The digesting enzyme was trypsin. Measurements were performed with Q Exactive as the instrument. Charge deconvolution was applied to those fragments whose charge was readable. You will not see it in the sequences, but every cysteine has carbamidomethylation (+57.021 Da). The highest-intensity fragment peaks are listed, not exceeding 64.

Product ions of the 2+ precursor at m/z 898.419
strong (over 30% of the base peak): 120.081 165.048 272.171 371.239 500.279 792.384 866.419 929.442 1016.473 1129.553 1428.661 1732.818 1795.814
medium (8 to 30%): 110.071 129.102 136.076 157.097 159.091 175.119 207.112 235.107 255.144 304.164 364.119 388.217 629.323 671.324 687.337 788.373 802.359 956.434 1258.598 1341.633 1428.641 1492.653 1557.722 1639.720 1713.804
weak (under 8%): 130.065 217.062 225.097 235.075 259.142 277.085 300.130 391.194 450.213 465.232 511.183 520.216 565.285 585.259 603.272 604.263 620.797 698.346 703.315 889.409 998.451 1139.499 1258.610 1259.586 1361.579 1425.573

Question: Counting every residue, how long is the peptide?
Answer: It has 15 residues.

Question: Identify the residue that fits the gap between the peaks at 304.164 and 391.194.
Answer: Delta = 87.030; match: serine (S) (residue mass 87.032).

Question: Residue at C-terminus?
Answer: Arginine [R].

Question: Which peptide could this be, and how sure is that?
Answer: GVFSM[Oxidation]ELSHYEEVPR [0.99]

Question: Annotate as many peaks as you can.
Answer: Imm-H 110.071, Imm-F 120.081, a2 129.102, Imm-Y 136.076, b2 157.097, y1 175.119, FS-CO internal 207.112, SM[Oxidation]-H2O internal 217.062, SH internal 225.097, SM[Oxidation] internal 235.075, FS internal 235.107, y2-NH3 255.144, y2 272.171, M[Oxidation]E internal 277.085, b3 304.164, y3 371.239, b4 391.194, y7^2 465.232, y4 500.279, FSM[Oxidation]E internal 511.183, b5-H2O 520.216, y9^2 565.285, b6-CH4SO 603.272, y10-H2O^2 620.797, y5 629.323, y11-CH4SO^2 671.324, y11^2 703.315, y6 792.384, b14-H2O^2 802.359, prec-CH4SO^2 866.419, prec-H2O^2 889.409, y7 929.442, y8-H2O 998.451, y8 1016.473, y9 1129.553, y10 1258.610, y11-CH4SO 1341.633, b12 1425.573, y12-CH4SO 1428.661, y12 1492.653, b14-CH4SO 1557.722, y13 1639.720, prec 1795.814